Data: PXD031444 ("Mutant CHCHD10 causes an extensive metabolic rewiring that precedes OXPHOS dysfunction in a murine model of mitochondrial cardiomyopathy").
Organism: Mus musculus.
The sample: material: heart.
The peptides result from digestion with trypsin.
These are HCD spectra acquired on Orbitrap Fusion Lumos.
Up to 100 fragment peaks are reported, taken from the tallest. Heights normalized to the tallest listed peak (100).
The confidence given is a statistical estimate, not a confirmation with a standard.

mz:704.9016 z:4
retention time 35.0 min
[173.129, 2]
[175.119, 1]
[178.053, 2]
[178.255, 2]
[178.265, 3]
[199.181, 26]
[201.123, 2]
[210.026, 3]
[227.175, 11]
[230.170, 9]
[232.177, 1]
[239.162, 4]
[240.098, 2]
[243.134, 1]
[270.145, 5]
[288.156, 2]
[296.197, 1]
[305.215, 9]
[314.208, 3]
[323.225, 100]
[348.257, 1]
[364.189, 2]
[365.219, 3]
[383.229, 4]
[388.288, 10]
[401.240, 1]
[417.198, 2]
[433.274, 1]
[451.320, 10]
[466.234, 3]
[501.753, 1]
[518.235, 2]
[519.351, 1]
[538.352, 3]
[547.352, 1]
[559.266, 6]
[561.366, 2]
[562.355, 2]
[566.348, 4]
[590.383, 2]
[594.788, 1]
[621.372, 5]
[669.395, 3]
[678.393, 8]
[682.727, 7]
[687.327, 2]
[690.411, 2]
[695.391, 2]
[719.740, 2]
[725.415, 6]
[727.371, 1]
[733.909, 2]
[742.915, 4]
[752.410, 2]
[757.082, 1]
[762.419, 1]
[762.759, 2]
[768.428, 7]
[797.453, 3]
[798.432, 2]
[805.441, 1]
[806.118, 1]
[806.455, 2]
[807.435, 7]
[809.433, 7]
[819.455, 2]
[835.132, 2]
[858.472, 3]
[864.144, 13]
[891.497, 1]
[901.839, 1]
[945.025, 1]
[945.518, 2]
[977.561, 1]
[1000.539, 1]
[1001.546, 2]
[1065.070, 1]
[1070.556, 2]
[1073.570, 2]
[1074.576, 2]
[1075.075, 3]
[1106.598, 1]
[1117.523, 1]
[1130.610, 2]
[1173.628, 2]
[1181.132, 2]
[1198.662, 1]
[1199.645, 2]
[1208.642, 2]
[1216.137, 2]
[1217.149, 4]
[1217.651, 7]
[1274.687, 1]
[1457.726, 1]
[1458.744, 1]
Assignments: 451.320: y(1) +K[TMTpro], 566.348: y(2) +D, 695.391: y(3) +E, 752.410: y(4) +G, 809.433: y(5) +G, 621.372: y(6)^2+ +K[TMTpro], 678.393: y(7)^2+ +N, 742.915: y(8)^2+ +E, 807.435: y(9)^2+ +E, 682.727: y(10)^3+ +K[TMTpro], 725.415: y(11)^3+ +Q, 768.428: y(12)^3+ +E, 806.118: y(13)^3+ +I, 835.132: y(14)^3+ +S, 864.144: y(15)^3+ +S, 901.839: y(16)^3+ +I, 227.175: b(2) +II, 314.208: b(3) +S, 401.240: b(4) +S, 669.395: y(7)-H2O^2+, 733.909: y(8)-H2O^2+, 798.432: y(9)-H2O^2+, 296.197: b(3)-H2O, 383.229: b(4)-H2O, 199.181: a(2), 270.145: int. ISS-H2O, 288.156: int. ISS, 417.198: int. SSIE, 547.352: int. K[TMTpro]GG, 690.411: int. EQK[TMTpro], 805.441: int. K[TMTpro]EEN, 819.455: int. EQK[TMTpro]E, 305.215: whole tag, 806.455: y(13)^3+ 13C
Sequence: IISSIEQK[TMTpro]EENK[TMTpro]GGEDK[TMTpro]
Estimated probability: 99%
Other candidates: none in contention
Calculated monoisotopic mass: 2815.5749 Da; Intensity explained: 42%; Order not shown by the fragments: none